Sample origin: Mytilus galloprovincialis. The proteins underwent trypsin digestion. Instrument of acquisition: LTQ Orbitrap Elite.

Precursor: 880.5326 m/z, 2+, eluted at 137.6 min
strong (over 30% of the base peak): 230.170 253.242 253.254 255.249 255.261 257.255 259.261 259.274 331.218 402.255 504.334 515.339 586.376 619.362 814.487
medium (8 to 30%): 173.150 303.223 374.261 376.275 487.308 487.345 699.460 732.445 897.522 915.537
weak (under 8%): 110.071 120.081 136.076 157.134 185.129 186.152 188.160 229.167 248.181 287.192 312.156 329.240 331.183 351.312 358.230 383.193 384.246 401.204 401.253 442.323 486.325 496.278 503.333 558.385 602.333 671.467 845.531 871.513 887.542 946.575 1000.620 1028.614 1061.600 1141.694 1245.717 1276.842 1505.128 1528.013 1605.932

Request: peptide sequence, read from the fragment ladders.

The precursor m/z of 880.5326 at charge 2+ translates to a neutral mass of 1759.051 Da.

y ladder, read from the C-terminal end, beginning with water plus a proton (19.018):
y1 376.275: +357.257 = K(+229.16)
y2 504.334: +128.059 = Q
y3 619.362: +115.028 = tentatively D
y4 732.445: +113.083 = L/I
y5 845.531: +113.086 = L/I
y6 946.575: +101.044 = T
y7 1061.600: +115.025 = D
y9 1245.717: +184.117 = a gap, perhaps A + L/I
From the final y ion to the full peptide (MH+): 514.34 = an unresolved gap

b series, reading in from the N-terminus, initial value a proton (1.007):
b1 331.218: +330.211 = T with the terminal +229.16
b2 402.255: +71.037 = A
b3 515.339: +113.084 = L/I
b4 586.376: +71.037 = A
b5 699.460: +113.084 = L/I
b6 814.487: +115.027 = D
b7 915.537: +101.050 = T
b8 1028.614: +113.077 = L/I
b9 1141.694: +113.080 = L/I
(MH+ - H2O) less the final b ion: 600.35 = an unresolved gap

Result: (+229.16)-TALALDTLL[115.028]QK(+229.16), incomplete where a mass is shown. Leu and Ile weigh the same, so both are written L.

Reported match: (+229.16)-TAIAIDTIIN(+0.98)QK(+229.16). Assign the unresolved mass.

Gap 115.028 -> N(+0.98) (115.027)
The whole peptide comes to 1759.050 Da, against 1759.051 measured.

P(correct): 0.99
Peak assignments: AI-CO internal (157.134) | AI internal (185.129) | intact tag (230.170) | a1 (303.223) | b1 (331.218) | a2 (374.261) | y1 (376.275) | b2-H2O (384.246) | AIDT internal (401.204) | b2 (402.255) | y2-H2O (486.325) | y2-NH3 (487.308) | a3 (487.345) | y2 (504.334) | b3 (515.339) | a4 (558.385) | b4 (586.376) | y3-NH3 (602.333) | y3 (619.362) | a5 (671.467) | b5 (699.460) | y4 (732.445) | b6 (814.487) | y5 (845.531) | a7 (887.542) | b7-H2O (897.522) | b7 (915.537) | y6 (946.575) | a8 (1000.620) | b8 (1028.614) | y7 (1061.600) | b9 (1141.694) | y9 (1245.717)